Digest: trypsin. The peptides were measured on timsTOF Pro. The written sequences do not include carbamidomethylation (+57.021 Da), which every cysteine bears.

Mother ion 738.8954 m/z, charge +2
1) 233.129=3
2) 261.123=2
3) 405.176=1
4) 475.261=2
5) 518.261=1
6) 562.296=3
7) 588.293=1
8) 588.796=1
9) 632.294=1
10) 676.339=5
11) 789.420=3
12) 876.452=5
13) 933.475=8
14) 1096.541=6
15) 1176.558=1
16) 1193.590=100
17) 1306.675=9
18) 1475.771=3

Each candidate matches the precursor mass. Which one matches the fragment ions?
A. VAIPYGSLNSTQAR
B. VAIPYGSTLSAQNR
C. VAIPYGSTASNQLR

Selected: A, VAIPYGSLNSTQAR. Matching the b and y ions to the spectrum gives 9 for A, 6 for B and 6 for C.

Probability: 99%
Fragment annotation:
| m/z | ion |
|---|---|
| 1193.59 | y11 |
| 1306.68 | y12 |
| 933.48 | y9 |
| 1096.54 | y10 |
| 676.34 | y6 |
| 876.45 | y8 |
| 562.30 | y5 |
| 789.42 | y7 |
| 233.13 | internal PY-CO |
| 261.12 | internal PY |
| 475.26 | y4 |
| 588.80 | y11-H2O++ iso1 |
| 405.18 | internal PYGS |
| 518.26 | internal PYGSL |
| 588.29 | y11-H2O++ |
| 1176.56 | y11-NH3 |